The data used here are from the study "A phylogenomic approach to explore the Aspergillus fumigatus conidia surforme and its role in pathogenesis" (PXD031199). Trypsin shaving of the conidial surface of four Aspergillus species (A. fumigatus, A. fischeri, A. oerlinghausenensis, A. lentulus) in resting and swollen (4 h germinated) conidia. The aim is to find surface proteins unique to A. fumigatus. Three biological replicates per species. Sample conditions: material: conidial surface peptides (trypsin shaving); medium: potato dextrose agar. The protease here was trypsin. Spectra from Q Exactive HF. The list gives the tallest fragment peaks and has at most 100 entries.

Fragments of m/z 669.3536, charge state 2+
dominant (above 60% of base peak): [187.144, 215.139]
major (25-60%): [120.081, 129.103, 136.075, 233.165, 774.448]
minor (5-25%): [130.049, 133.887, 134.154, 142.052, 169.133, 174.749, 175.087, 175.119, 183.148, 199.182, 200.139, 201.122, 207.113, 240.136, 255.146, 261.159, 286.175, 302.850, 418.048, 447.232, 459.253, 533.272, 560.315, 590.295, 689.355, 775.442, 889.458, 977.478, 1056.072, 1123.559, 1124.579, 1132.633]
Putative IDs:
- TLAYDTILANSR (99%)
Modified residues: none | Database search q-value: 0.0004 | Neutral mass: 1336.693 Da | Order not fixed by the main ion series: T1-L2, Y4-D5, T6-I7, A9-S11
Annotation:
mz,ion
136.075,imm. Y
175.119,y1
187.144,a2
215.139,b2
286.175,b3
447.232,y4
560.315,y5
774.448,y7
1123.559,y10